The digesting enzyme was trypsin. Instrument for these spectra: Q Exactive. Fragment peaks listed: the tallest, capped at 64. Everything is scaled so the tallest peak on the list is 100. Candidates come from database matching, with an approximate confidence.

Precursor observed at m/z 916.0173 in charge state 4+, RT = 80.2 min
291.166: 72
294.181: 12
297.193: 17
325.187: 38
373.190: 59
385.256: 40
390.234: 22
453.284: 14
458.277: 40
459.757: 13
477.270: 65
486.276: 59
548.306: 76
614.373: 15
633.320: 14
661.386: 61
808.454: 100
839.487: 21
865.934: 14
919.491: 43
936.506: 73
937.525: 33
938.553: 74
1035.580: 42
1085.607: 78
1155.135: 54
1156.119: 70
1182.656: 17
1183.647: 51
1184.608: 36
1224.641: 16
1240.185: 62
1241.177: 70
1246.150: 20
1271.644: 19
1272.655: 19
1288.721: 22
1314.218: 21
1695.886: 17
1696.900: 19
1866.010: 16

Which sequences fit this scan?
AGLMLKPQVFPLTVTNRPVMDVAFVQFLASVSGK
Confidence: 0.90

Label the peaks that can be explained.
mz,ion
808.454,y8
1085.607,b10
548.306,y6
938.553,b9
936.506,y9
291.166,y3
477.270,y5
1240.185,b23++
661.386,y7
486.276,b5
373.190,b4
1155.135,b21++
1183.647,y22++
919.491,y9-NH3
1035.580,y10
325.187,int. PQV
1288.721,y24++
390.234,y4
839.487,b8
1182.656,b11
614.373,b6
453.284,int. KPQV
459.757,y9-H2O++